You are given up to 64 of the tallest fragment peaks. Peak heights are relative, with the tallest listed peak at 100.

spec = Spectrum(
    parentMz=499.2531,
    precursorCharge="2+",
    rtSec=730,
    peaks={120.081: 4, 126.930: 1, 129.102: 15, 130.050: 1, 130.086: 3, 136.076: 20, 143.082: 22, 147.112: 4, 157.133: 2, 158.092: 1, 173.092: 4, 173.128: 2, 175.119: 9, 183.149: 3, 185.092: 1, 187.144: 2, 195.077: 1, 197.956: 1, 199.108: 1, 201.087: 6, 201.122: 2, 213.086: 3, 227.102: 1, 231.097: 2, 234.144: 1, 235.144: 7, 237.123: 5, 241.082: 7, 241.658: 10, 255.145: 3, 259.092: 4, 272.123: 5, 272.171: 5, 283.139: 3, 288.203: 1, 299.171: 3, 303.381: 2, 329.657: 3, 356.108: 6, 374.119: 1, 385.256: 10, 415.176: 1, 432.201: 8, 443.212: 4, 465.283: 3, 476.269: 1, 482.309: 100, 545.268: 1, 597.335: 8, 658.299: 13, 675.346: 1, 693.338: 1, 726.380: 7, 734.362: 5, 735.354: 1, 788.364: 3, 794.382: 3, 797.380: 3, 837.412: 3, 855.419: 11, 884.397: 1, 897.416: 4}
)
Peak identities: y1 +R at 175.119 | y2 +I at 288.203 | y3 +P at 385.256 | y4 +P at 482.309 | y4++ at 241.658 | y5 +D at 597.335 | y5++ at 299.171 | y6 +E at 726.380 | y7 +E at 855.419 | b2 +AA at 143.082 | b3 +E at 272.123 | y1-NH3 at 158.092 | y4-NH3 at 465.283 | y7-H2O at 837.412 | int. AE-CO at 173.092 | int. DP-CO at 185.092 | int. AE at 201.087 | int. DP at 213.086 | int. EE-CO at 231.097 | int. EE-H2O at 241.082 | int. EE at 259.092 | int. EED-H2O at 356.108 | int. EED at 374.119
Proposed peptide: AAEEDPPIR (confidence 99%)
Mass error: +4.0 ppm
Bonds covered: 7 of 8
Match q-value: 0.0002
Protein: Poly [ADP-ribose] polymerase (pme-5, A0A2B4SIY9)
Residues: 116-124
Species: Stylophora pistillata
Order not fixed by the main ion series: none

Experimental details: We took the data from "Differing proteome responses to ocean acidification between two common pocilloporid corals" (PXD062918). Species of origin: Stylophora pistillata. Tissue lysed in 5% SDS buffer with grinding and sonication, reduced (DTT), alkylated (IAA), ethanol-precipitated, digested with trypsin, C18 SPE desalted; label-free LC-MS/MS on Q Exactive HF (P. damicornis) and Orbitrap Fusion Lumos. Sample details: material: whole body tissue; treatment: seawater pCO2 ~940 ppm; time: 62 days; medium: seawater at 28 C; method: Q Exactive HF, label-free. Proteolysis: trypsin. Frag. method: HCD.